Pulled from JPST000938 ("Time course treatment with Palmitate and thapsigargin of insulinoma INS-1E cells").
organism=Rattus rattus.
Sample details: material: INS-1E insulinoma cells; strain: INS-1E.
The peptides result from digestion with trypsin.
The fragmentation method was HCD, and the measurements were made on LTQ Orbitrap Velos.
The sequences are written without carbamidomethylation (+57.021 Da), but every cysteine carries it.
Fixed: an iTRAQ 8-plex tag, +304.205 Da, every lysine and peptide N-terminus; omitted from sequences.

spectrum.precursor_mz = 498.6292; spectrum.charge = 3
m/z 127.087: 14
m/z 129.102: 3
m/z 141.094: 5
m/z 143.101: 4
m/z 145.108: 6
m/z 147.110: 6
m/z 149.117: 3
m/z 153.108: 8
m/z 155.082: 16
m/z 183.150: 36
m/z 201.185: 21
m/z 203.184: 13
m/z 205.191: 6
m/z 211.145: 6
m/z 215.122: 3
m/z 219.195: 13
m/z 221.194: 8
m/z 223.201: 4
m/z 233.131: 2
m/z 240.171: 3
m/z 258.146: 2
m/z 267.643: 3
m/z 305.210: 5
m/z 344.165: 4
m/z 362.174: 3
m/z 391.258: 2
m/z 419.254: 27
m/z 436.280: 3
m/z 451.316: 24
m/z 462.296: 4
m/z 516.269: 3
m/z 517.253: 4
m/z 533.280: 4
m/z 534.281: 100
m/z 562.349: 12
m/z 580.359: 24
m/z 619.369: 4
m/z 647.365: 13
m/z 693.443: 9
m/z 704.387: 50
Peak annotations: y1 451.316, y2 580.359, y3 693.443, b1 419.254, b2 534.281, b3 647.365, b4 704.387, y2-H2O 562.349, b2-H2O 516.269, b2-NH3 517.253, a1 391.258, a3 619.369, internal GP-CO 127.087, internal GP 155.082, internal PI-CO 183.150, internal PI 211.145, whole tag 305.210
Suggested sequence: NDLGPIEK [firm]
Chemical formula: C52[13C]14H112N16[15N]2O20; Calculated mass: 1492.8711 Da; Mass error: -3.5 ppm; Intensity explained: 73%; Backbone bonds with an ion: 7 of 7; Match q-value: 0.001; Protein match: Calcium uptake protein 2, mitochondrial (Micu2, F1LMJ8); Protein positions: 101-108; Measured neutral mass: 1492.866 Da; Residues the ladder does not order: none